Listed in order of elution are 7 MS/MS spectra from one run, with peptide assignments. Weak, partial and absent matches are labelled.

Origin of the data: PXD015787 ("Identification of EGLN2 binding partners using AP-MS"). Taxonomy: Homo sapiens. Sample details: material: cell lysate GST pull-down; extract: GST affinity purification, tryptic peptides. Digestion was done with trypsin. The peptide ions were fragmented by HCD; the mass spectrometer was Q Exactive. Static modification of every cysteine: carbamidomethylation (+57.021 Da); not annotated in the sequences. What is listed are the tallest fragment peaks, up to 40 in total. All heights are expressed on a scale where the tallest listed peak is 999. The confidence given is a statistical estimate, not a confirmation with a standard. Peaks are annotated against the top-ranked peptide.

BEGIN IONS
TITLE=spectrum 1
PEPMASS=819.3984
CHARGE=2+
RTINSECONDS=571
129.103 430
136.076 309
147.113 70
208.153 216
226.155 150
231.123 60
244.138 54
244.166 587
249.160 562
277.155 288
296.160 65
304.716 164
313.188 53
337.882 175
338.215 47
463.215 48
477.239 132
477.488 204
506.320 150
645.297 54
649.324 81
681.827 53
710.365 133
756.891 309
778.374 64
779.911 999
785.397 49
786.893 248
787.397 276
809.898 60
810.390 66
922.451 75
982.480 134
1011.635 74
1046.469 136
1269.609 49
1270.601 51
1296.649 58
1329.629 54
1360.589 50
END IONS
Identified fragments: no assignments
Peptide: not identified

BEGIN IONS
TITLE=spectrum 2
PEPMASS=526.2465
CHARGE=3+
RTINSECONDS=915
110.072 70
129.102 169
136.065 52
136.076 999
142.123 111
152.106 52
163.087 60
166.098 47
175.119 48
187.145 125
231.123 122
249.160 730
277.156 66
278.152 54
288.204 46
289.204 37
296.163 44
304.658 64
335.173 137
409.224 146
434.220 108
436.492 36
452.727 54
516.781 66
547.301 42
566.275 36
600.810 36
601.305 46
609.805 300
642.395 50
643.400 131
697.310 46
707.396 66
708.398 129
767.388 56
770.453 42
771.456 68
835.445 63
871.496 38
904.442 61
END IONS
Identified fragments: no assignments
Peptide: unassigned

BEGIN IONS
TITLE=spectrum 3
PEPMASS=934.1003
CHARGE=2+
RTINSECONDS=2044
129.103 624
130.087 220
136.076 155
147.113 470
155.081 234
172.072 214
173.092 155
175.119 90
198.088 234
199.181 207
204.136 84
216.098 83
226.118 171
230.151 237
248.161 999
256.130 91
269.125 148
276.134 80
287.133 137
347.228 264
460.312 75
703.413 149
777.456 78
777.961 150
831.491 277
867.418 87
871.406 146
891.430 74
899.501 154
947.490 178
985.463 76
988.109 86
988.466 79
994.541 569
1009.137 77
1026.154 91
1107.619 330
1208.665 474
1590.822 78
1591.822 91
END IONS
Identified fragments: no assignments
Peptide: not identified

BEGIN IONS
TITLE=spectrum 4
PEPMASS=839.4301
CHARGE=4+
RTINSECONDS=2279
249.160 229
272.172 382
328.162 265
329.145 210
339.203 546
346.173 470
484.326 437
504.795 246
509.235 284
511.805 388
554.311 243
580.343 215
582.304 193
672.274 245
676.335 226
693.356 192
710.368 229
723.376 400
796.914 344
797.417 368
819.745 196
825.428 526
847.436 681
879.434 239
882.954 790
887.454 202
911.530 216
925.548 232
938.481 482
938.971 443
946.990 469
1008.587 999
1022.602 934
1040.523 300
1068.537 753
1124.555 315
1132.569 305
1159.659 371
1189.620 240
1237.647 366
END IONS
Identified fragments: no assignments
Peptide: none found

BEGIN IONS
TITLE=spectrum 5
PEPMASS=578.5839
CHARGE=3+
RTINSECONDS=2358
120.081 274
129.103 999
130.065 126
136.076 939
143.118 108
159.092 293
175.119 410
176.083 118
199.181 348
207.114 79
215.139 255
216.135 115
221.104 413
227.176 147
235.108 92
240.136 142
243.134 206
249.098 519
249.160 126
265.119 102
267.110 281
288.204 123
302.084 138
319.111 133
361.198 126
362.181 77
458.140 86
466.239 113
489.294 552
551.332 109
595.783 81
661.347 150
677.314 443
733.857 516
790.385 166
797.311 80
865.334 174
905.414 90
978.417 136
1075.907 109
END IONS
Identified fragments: no assignments
Peptide: no confident match

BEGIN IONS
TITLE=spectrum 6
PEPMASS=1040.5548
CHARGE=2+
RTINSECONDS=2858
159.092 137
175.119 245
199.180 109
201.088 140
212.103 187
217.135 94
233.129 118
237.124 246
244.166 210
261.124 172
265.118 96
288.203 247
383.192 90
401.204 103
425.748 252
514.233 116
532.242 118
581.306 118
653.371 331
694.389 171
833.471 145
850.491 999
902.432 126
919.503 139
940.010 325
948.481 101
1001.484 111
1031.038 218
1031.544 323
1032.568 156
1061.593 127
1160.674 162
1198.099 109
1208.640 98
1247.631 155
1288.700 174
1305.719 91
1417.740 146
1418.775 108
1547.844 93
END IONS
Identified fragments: no assignments
Peptide: unknown

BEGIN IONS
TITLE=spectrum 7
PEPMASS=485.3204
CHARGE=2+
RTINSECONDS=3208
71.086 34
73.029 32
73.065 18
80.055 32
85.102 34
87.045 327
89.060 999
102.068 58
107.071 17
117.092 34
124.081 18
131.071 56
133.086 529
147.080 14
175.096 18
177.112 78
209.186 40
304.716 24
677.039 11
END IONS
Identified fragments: no assignments
Peptide: unidentified